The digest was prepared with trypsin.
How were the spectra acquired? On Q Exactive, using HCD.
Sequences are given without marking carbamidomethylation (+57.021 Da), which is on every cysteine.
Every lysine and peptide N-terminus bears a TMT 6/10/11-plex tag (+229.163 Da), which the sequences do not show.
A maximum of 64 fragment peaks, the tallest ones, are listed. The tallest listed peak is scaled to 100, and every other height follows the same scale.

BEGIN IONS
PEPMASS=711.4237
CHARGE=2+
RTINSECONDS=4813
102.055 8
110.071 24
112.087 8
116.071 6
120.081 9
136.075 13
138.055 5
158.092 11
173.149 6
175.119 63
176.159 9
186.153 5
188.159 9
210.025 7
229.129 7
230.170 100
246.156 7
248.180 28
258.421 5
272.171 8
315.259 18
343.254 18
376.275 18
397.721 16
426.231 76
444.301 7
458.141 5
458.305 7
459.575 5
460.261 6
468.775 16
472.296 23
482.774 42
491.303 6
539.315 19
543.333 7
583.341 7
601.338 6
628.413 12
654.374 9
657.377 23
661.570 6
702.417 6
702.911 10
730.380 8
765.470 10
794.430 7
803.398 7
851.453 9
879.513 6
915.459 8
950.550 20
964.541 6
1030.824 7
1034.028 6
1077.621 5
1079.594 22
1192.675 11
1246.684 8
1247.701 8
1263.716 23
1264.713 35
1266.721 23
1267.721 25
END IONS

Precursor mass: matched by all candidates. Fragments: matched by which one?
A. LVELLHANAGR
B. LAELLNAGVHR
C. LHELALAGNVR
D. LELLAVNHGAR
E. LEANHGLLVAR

The answer is E.

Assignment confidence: high, 99%
Assigned peaks: 230.17 [intact tag], 426.23 [b6++], 175.12 [y1], 482.77 [b7++], 110.07 [immonium H], 472.30 [b2], 657.38 [b4], 1079.59 [y10], 950.55 [y9], 539.32 [b8++], 315.26 [a1], 343.25 [b1], 397.72 [b5++], 628.41 [y6], 158.09 [y1-NH3], 702.91 [prec-NH3++], 765.47 [y7], 851.45 [b6], 102.06 [immonium E], 112.09 [immonium R-NH3], 794.43 [b5], 444.30 [a2], 458.31 [y4], 246.16 [y2], 543.33 [b3], 229.13 [y2-NH3], 879.51 [y8], 964.54 [b7], 702.42 [prec-H2O++], 1077.62 [b8]